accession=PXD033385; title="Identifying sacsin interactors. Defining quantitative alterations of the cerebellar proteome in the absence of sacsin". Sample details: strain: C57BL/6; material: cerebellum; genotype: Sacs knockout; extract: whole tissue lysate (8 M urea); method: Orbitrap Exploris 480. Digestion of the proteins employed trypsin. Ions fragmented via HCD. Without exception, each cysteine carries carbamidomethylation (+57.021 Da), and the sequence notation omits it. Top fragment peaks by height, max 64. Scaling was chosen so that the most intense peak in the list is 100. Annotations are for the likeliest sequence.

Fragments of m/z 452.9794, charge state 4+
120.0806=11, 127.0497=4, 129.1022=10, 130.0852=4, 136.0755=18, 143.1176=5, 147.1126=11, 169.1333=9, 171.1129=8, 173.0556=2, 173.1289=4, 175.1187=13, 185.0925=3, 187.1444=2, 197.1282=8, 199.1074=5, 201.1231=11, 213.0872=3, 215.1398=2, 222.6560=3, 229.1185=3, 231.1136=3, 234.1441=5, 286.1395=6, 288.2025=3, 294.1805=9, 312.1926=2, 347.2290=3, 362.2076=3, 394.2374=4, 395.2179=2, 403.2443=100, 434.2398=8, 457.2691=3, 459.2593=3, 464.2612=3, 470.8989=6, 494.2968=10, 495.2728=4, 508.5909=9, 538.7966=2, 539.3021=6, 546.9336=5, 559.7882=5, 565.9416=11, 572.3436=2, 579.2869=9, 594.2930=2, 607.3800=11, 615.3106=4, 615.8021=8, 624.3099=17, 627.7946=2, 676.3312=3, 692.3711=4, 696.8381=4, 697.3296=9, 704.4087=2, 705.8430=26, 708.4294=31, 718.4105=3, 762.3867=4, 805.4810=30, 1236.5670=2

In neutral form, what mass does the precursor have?
Using (m/z − 1.00728) × 4, the mass is 1807.888 Da.

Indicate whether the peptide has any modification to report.
Modifications to report: none.

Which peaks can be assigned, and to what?
175.12: y1 +R, 222.66: y3^2+ +LR, 495.27: y7^2+, 559.79: y8^2+ +E, 624.31: y9^2+ +E, 705.84: y10^2+ +Y, 470.90: y10^3+, 762.39: y11^2+ +L, 508.59: y11^3+, 546.93: y12^3+ +D, 565.94: y13^3+ +G, 171.11: b2 +LG, 286.14: b3 +D, 1236.57: b10, 615.31: y9-H2O^2+, 615.80: y9-NH3^2+, 696.84: y10-H2O^2+, 697.33: y10-NH3^2+, 143.12: a2, 136.08: Imm-Y

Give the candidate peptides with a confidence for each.
LGDLYEEEMRELRR, very high

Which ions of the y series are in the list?
y1, y3, y7, y8, y9, y10, y11, y12 and y13.

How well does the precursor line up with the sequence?
Calculation gives m/z 452.9794, hence an error of -0.1 ppm.

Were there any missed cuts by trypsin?
Missed cleavages: 2; C-terminal to R10 and R13.

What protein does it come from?
Vimentin (VIM, P08670, Homo sapiens), residues 146 to 159 (shared; other genes: 1).